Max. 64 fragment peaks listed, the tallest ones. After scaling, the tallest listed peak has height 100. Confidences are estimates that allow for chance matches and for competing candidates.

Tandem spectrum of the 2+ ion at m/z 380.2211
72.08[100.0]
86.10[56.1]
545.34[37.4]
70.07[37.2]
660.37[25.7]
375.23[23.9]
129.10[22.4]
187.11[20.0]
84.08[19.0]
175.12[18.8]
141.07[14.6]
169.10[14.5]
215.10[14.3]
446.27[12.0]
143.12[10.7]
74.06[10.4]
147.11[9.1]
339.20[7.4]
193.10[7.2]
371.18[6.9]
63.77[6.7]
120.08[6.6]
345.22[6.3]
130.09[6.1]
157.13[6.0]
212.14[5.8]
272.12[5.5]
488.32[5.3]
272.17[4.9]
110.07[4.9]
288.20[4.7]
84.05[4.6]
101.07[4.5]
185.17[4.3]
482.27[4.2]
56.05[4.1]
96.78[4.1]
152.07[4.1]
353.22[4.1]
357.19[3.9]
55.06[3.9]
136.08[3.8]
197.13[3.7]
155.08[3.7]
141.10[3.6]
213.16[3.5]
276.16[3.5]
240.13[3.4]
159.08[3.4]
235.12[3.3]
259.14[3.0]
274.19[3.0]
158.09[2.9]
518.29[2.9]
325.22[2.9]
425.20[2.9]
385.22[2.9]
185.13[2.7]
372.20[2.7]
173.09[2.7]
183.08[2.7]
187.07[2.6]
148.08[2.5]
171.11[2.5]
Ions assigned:
y1	175.12
y2	276.16
y3	375.23
y4	488.32
y5	545.34
y6	660.37
b2	215.10
b3	272.12
y1-NH3	158.09
y2-NH3	259.14
a2	187.11
internal GI-CO	143.12
internal GI	171.11
internal IV-CO	185.17
internal IV	213.16
imm V	72.08
imm T	74.06
imm L/I	86.10
Top hit: VDGIVTR
Confidence in the match: confident
Modifications: none; Molecular formula: C32H58N10O11; Monoisotopic mass: 758.4287 Da; Precursor error: -1.3 ppm; Matched intensity: 54%; Bonds covered: 6 of 6

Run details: Sample details: organism: Synechococcus; treatment: cyanophage infection. Proteins were subjected to digestion with trypsin. These are HCD spectra acquired on Q Exactive.